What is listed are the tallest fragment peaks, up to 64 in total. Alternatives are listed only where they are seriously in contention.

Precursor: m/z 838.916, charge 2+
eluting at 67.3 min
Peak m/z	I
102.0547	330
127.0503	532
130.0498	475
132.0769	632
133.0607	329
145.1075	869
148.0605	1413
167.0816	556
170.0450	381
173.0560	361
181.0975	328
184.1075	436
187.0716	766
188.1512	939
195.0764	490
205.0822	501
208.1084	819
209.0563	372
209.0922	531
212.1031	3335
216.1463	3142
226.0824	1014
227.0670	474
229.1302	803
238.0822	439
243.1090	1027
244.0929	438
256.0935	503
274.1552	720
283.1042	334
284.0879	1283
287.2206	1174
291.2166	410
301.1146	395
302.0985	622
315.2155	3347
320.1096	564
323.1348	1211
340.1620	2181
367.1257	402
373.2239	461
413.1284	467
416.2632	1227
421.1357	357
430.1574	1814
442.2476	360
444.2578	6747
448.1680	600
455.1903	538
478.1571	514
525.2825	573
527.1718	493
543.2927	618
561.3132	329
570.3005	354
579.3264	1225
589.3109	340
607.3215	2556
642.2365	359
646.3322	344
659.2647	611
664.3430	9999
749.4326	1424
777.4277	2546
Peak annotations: {"102.05": "E immonium", "130.05": "y1-18", "148.06": "y1", "173.06": "int(DG)", "184.11": "int(PN-28)", "187.07": "y2-18", "188.15": "a1", "205.08": "y2", "212.10": "int(PN)", "216.15": "b1", "243.11": "int(NQ)", "244.09": "int(QD)", "287.22": "a2", "301.11": "int(QDG)", "302.10": "y3-18", "315.22": "b2", "320.11": "y3", "340.16": "int(QPN)", "416.26": "a3", "430.16": "y4-18", "444.26": "b3", "448.17": "y4", "455.19": "int(PNQD)", "579.33": "a4", "589.31": "b4-18", "607.32": "b4", "642.24": "y6-17", "646.33": "b5-18", "659.26": "y6", "664.34": "b5", "749.43": "a6", "777.43": "b6"}
First choice: [iTRAQ4plex]-AVEYGLIQPNQDGE, firm, 99%
Modified residues: an iTRAQ 4-plex tag on the N-terminus | Matched intensity: 74% | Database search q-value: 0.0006

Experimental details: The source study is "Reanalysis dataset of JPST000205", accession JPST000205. The material is from Homo sapiens. The sample: strain: HCT116; material: cells; health: colorectal cancer; itraq mix: metastatic clone (116, 117) vs non-metastatic parent clone (114, 115). Digested with trypsin. The measurements were made on LTQ Orbitrap Velos.